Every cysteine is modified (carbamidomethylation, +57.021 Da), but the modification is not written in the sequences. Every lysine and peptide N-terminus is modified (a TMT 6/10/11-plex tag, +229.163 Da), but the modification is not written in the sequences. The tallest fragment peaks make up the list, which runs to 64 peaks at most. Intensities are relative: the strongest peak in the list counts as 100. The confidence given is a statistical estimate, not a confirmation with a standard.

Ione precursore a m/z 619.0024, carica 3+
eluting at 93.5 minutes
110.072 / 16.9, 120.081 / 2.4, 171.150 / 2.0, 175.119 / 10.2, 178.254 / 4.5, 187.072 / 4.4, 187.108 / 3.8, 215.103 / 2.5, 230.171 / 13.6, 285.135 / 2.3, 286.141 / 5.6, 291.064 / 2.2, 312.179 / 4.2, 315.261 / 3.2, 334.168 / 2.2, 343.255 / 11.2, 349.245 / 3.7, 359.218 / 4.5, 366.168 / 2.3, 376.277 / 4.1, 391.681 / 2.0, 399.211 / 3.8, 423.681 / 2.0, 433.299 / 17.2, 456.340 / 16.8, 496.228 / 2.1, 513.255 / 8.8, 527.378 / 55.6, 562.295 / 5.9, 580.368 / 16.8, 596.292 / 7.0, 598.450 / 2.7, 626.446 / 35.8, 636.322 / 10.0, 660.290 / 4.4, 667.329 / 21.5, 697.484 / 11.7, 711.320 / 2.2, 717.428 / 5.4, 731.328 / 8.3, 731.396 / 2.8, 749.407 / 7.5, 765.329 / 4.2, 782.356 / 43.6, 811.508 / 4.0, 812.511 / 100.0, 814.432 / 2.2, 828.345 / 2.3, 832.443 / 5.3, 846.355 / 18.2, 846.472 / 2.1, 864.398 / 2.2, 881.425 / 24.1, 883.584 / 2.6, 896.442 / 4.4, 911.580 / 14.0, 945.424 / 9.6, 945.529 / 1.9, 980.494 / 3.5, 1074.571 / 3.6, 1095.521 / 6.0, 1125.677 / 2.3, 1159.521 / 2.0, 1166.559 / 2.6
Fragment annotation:
y_1 +K: 376.277
y_2 +G: 433.299
y_3 +F: 580.368
y_4 +H: 717.428
y_4^2: 359.218
y_5 +E: 846.472
b_5: 896.442
a_1: 349.245
imm. H: 110.072
imm. F: 120.081
tag ion: 230.171
Interpretation: FQDLM[+31.9898]LEHFGK, 0.70
Precursor neutral mass: 1853.985 Da

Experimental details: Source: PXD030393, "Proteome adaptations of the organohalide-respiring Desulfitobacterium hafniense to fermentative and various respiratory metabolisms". Sample from Desulfitobacterium hafniense DCB-2. Sample conditions: strain: DCB-2; material: cells; extract: OFF-Gel peptide fraction; fraction: 05. The proteins had been digested by trypsin. MS2 spectra: HCD, acquired on Orbitrap Fusion Lumos.